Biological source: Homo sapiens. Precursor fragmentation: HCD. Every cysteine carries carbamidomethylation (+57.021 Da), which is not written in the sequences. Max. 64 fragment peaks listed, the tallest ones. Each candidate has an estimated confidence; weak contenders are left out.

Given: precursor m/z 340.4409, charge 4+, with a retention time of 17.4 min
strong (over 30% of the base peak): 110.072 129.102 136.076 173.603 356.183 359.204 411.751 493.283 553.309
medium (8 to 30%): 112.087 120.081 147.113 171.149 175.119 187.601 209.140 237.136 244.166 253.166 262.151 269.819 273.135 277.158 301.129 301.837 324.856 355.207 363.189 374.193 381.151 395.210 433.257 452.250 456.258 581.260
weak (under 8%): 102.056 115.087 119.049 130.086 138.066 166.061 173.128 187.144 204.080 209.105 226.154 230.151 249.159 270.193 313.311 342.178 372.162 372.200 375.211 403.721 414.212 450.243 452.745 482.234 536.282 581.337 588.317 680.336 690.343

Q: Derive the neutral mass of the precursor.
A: Computed: 1357.734 Da. Method: (m/z − 1.00728) × 4.

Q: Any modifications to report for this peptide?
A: No modifications to list.

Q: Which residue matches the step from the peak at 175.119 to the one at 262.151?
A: The peaks are 87.032 apart, matching serine (S) with residue mass 87.032.

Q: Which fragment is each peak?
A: immonium H at 110.072, immonium Y at 136.076, y8++ at 493.283, b3-H2O at 356.183, y7++ at 411.751, y3 at 359.204, y5 at 553.309, y1 at 175.119, a2 at 209.140, b3++ at 187.601, b2 at 237.136, internal HY at 301.129, y2 at 262.151, b7++ at 452.250, b6-NH3++ at 395.210, b7+++ at 301.837, y6++ at 355.207, y5++ at 277.158, internal YLR at 433.257, immonium R-NH3 at 112.087, b3 at 374.193, internal HY-CO at 273.135, y4 at 456.258, y3-NH3 at 342.178, internal LR at 270.193, y5-NH3 at 536.282, internal HYL at 414.212, b6++ at 403.721

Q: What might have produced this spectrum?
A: HVHYLRPPPSR, 99%

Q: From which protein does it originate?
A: Brevican core protein (BCAN, Q96GW7), residues 58 to 68.

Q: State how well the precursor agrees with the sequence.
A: The theoretical m/z is 340.4415, which gives an error of -1.6 ppm.

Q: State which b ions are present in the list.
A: b2, b3, b6 and b7.